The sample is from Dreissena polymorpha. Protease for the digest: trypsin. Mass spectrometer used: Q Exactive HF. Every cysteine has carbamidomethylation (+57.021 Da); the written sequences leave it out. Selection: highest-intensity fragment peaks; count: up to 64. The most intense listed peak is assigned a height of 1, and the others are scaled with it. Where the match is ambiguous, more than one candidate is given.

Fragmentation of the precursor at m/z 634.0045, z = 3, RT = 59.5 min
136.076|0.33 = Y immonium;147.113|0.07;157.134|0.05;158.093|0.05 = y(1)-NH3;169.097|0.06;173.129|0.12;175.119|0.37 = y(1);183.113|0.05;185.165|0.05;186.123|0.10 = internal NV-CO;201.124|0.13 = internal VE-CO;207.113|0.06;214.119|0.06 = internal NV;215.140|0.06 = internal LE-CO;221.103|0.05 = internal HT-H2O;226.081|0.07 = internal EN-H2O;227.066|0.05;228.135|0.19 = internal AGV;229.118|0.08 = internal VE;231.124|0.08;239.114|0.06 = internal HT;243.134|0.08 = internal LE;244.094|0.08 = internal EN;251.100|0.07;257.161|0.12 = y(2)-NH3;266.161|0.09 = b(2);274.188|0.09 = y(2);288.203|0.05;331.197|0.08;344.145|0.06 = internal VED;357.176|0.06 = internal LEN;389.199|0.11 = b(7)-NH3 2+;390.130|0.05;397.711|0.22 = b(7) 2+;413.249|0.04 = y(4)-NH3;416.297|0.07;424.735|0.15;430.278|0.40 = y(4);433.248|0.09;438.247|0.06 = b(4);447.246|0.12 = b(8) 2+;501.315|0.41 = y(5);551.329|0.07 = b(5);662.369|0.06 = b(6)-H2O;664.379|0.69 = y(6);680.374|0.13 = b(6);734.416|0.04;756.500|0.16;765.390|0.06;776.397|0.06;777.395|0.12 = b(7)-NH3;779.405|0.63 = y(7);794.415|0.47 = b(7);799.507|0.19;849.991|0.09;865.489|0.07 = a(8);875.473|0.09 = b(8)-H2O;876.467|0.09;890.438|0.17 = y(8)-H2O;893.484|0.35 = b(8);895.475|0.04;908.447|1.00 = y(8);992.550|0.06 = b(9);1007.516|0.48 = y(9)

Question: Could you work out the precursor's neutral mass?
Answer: The neutral mass is 1898.992 Da, from (m/z − 1.00728) × 3.

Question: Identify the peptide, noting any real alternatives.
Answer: KHTALENVVEDYAGVVR (99%)

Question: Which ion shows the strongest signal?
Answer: Identity of m/z 908.447: y(8) - the last 8 residues (EDYAGVVR), charge 1+.

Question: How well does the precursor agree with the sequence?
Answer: With a calculated m/z of 634.0023, the error comes to +3.5 ppm.

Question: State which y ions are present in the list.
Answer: y1, y2, y4, y5, y6, y7, y8 and y9.

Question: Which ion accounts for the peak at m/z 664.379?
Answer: The ion observed at m/z 664.379 is y(6). It represents the last 6 residues (YAGVVR), charge 1+.